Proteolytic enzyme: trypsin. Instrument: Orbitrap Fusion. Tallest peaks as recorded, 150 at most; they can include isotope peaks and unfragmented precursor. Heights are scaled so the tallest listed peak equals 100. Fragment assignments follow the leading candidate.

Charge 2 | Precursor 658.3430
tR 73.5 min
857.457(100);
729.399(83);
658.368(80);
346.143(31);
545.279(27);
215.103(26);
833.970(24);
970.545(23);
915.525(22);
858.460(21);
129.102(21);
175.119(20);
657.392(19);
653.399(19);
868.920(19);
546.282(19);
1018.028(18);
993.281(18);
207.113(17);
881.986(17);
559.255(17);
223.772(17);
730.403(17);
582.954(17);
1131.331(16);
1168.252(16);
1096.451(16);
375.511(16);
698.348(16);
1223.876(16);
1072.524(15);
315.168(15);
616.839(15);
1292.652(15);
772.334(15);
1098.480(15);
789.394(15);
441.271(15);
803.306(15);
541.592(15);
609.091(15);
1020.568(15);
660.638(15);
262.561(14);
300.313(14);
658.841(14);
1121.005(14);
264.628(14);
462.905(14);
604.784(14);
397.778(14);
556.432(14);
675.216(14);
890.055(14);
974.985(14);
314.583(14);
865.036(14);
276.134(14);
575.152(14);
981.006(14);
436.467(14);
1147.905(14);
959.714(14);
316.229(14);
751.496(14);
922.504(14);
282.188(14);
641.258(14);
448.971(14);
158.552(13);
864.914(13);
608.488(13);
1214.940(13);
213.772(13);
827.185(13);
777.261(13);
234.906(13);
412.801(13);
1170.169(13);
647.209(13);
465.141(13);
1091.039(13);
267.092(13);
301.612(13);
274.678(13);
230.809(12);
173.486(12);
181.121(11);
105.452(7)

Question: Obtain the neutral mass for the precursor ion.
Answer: (m/z − 1.00728) × 2 = 1314.671 Da.

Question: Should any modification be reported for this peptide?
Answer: None.

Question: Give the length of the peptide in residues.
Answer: It contains 11 residues.

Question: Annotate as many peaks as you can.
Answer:
y7	857.457
y6	729.399
b3	346.143
y4	545.279
b2	215.103
y8	970.545
y7 isotope	858.460
y1	175.119
y4 isotope	546.282
y6 isotope	730.403

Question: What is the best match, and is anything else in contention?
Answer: VDMIQAIQQNR
Conf.: 99%

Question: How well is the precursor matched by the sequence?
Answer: Taking 658.3430 as the calculated m/z, the error equals 0.0 ppm.

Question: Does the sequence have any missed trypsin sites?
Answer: None.